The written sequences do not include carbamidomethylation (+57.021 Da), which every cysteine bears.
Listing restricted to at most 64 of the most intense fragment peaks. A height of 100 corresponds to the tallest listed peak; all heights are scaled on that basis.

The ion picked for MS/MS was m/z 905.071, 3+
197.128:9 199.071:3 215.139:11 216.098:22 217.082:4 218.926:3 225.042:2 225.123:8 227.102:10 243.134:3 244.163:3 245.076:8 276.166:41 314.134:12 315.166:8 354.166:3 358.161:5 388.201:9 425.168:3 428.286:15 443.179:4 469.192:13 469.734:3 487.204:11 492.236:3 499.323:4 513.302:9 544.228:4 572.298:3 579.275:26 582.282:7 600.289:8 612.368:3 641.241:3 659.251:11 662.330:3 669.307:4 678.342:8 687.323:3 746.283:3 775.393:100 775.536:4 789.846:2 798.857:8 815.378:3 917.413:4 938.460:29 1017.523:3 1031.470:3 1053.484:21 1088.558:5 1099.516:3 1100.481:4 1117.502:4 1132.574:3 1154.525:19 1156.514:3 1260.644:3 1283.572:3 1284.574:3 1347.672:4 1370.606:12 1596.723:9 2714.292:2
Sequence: EIEDLSQSQSPESETDYPVSTDTR
P(correct): 99%
Elemental formula: C111H173N29O50
Calculated mass: 2712.1886 Da
Matched intensity: 83%
Bonds covered: 16 of 23
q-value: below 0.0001
Observed mass: 2712.191 Da
Residues the ladder does not order: E1-I2, E3-D4, S8-S10, P11-E12, T21-D22, T23-R24
What each peak is:
276.166 → y2
492.236 → y4
579.275 → y5
678.342 → y6
775.393 → y7
388.201 → y7²⁺
938.460 → y8
469.734 → y8²⁺
1053.484 → y9
1154.525 → y10
1283.572 → y11
1370.606 → y12
1596.723 → y14
798.857 → y14²⁺
243.134 → b2
487.204 → b4
600.289 → b5
687.323 → b6
815.378 → b7
1117.502 → b10
789.846 → y14-H2O²⁺
225.123 → b2-H2O
354.166 → b3-H2O
469.192 → b4-H2O
582.282 → b5-H2O
669.307 → b6-H2O
1100.481 → b10-NH3
215.139 → a2
197.128 → internal-PV
199.071 → internal-ES-H2O
216.098 → internal-SQ
217.082 → internal-ES
227.102 → internal-PE
245.076 → internal-ED
314.134 → internal-SPE
358.161 → internal-IED
443.179 → internal-PESE
544.228 → internal-PESET
659.251 → internal-PESETD
1284.574 → y11 13C

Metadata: Sample origin: Mus musculus. Sample conditions: material: whole brain; genotype: microglia-specific Grb2 knockout (Cx3cr1-Cre Grb2 fl/fl); health: hydrocephalus. The digesting enzyme was trypsin. Tandem mass spectra were obtained on Q Exactive Plus by means of HCD fragmentation.